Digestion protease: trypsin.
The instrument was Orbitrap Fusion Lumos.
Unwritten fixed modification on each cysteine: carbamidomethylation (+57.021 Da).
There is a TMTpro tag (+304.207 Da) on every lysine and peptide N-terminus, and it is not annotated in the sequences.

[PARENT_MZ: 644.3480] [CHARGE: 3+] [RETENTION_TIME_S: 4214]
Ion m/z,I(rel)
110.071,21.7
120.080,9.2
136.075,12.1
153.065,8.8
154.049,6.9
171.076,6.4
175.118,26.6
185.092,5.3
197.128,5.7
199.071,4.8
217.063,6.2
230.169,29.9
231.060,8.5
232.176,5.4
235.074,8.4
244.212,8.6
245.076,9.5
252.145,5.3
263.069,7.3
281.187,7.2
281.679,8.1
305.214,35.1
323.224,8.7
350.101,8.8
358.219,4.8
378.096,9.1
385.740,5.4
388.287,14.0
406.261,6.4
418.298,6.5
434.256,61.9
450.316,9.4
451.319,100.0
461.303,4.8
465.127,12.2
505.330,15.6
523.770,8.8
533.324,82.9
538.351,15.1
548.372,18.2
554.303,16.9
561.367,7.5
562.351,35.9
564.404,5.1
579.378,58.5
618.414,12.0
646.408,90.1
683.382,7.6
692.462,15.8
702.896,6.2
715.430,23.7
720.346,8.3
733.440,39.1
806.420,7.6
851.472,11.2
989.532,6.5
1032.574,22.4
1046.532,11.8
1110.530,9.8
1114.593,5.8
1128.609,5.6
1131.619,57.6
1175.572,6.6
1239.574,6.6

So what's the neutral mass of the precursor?
1930.022 Da = 3 × (m/z − 1.00728).

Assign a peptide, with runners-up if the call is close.
EVLSM[Oxidation]DDEIQK (confident, 99%)

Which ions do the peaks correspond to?
mz,ion
217.063,internal SM[Oxidation]-H2O
231.060,internal DD
235.074,internal SM[Oxidation]
245.076,internal DE
263.069,internal M[Oxidation]D
281.679,y2-NH3++
305.214,whole tag
350.101,internal SM[Oxidation]D
378.096,internal M[Oxidation]DD
406.261,a1
434.256,b1
451.319,y1
465.127,internal SM[Oxidation]DD
505.330,a2
533.324,b2
561.367,y2-H2O
562.351,y2-NH3
579.378,y2
618.414,a3
646.408,b3
692.462,y3
715.430,b4-H2O
733.440,b4
1046.532,b7-CH4SO
1110.530,b7
1175.572,b8-CH4SO
1239.574,b8